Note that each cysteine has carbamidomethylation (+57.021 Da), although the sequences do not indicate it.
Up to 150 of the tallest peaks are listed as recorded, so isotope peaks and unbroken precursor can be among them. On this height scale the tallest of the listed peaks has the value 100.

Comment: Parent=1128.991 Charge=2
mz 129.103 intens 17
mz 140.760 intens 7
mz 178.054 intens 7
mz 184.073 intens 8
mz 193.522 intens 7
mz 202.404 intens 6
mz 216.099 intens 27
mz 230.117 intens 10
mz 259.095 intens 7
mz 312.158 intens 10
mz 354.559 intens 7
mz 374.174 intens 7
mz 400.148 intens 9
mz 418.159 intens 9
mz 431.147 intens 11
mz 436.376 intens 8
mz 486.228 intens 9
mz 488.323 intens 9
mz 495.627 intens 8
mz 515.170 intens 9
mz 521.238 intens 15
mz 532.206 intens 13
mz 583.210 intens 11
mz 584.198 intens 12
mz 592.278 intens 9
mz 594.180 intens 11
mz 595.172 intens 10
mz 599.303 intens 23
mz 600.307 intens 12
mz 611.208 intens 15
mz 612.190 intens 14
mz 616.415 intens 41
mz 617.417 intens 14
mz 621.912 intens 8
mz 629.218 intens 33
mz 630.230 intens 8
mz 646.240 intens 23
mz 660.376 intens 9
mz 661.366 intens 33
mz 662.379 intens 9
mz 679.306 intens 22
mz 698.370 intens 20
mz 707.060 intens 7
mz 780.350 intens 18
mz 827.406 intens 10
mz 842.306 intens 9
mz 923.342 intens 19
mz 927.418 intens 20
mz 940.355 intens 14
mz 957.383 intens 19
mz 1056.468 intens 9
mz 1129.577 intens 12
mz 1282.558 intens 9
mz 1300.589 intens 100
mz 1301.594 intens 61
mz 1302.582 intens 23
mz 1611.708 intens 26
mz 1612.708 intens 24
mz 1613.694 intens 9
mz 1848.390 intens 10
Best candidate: NTSDNNPDVPFEFTSANMEK - almost certain, 99%
PTMs: none
Chemical formula: C95H141N25O37S
Matched intensity: 51%
Backbone bonds with an ion: 11 of 19
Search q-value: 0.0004
Peak annotations: 129.103 is y1-H2O | 216.099 is b2 | 400.148 is b4-H2O | 418.159 is b4 | 515.170 is b5-NH3 | 521.238 is y4 | 532.206 is b5 | 592.278 is y5 | 629.218 is b6-NH3 | 646.240 is b6 | 679.306 is y6 | 780.350 is y7 | 927.418 is y8 | 940.355 is b9-NH3 | 957.383 is b9 | 1056.468 is y9 | 1282.558 is y11-H2O | 1300.589 is y11 | 1301.594 is y11 13C | 1611.708 is y14 | 1612.708 is y14 13C

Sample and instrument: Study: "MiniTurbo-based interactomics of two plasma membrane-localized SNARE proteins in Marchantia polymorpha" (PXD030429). The analysed material came from Marchantia polymorpha. Streptavidin or Myc-Trap pulldown, on-bead trypsin digestion, stage-tip desalting; nanoLC C18 (EASY-nLC) coupled to Q Exactive (Plus), DDA Top10/Top15 HCD. The digesting enzyme was trypsin. Note that the data were acquired on Q Exactive with HCD fragmentation.